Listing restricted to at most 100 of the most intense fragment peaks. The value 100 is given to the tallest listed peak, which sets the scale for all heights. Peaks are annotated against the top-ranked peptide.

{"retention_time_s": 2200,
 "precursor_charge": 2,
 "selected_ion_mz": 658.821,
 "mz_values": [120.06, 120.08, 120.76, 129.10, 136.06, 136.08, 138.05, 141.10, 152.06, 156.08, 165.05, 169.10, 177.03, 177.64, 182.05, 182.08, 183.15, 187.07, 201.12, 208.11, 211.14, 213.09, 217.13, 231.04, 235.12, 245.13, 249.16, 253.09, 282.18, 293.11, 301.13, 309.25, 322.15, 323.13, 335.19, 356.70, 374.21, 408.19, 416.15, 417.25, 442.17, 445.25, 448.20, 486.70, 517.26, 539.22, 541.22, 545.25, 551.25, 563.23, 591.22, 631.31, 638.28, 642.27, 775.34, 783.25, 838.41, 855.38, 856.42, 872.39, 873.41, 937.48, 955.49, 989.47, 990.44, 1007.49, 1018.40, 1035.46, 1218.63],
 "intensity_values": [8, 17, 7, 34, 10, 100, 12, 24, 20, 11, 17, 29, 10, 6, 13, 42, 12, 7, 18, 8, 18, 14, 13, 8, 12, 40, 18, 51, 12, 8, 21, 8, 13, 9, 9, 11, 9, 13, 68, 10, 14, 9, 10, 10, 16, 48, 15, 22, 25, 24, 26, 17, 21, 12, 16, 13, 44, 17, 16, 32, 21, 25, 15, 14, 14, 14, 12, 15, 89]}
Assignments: 136.08 immonium Y; 141.10 a(2); 169.10 b(2); 182.08 y(1); 282.18 b(3); 293.11 y(2)-NH3; 322.15 PHS internal; 374.21 PLY internal; 417.25 a(4); 445.25 b(4); 551.25 y(5); 638.28 y(6); 775.34 y(7); 872.39 y(8); 1007.49 b(10); 1035.46 y(9)
Top hit: APLYPHSPGSQY
ID confidence: very strong, 99%
PTMs: none
Molecular formula: C61H85N15O18
Calculated mass: 1315.6197 Da
Backbone bonds with an ion: 8 of 11
Protein's organism: Homo sapiens
Measured neutral mass: 1315.627 Da

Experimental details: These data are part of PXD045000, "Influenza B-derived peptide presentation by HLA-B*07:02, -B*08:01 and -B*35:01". The analysed material came from Homo sapiens. Sample conditions: strain: C1R.B*35:01; material: B-lymphoblastoid cells; genotype: transfected with HLA-B*35:01; treatment: uninfected; extract: HLA class I peptides immunopurified with W6/32 antibody; fraction: pool 3. Undigested sample; no protease applied. The mass spectrometer used for acquisition was Q Exactive.